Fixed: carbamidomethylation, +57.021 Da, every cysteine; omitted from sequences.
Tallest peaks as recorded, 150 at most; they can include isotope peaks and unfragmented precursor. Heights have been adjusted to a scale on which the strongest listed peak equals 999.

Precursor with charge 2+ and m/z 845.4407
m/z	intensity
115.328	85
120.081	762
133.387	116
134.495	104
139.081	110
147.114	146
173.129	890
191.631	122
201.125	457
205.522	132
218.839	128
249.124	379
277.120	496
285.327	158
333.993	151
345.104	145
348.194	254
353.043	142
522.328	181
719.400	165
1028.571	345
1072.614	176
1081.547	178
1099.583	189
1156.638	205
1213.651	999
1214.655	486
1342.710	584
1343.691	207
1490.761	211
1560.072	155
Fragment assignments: 147.11 (y1); 522.33 (y4); 1028.57 (y8); 1156.64 (y10); 1213.65 (y11); 1342.71 (y12); 201.13 (b2); 348.19 (b3); 173.13 (a2); 249.12 (FE-CO internal); 277.12 (FE internal); 120.08 (immonium F); 1214.66 (y11 iso1)
Putative peptide: SIFEGGATELYYVLK, 99%
Modified residues: none | Elemental formula: C80H120N16O24 | Precursor mass error: +0.4 ppm | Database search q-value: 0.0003 | Species: Homo sapiens | Neutral mass: 1688.867 Da | Residues the ladder does not order: S1-I2, G6-A7, T8-Y11, Y12-L14

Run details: The analysed material came from Homo sapiens. The sample: strain: RPMI8226; material: myeloma cell line immunoprecipitate; genotype: transfected with HA-EZH2 plasmid; treatment: anti-HA immunoprecipitation (bait HA-EZH2); extract: anti-HA immunoprecipitate, SDS-PAGE gel band, trypsin digest. The protease here was trypsin. How were the spectra acquired? On LTQ Orbitrap, using HCD.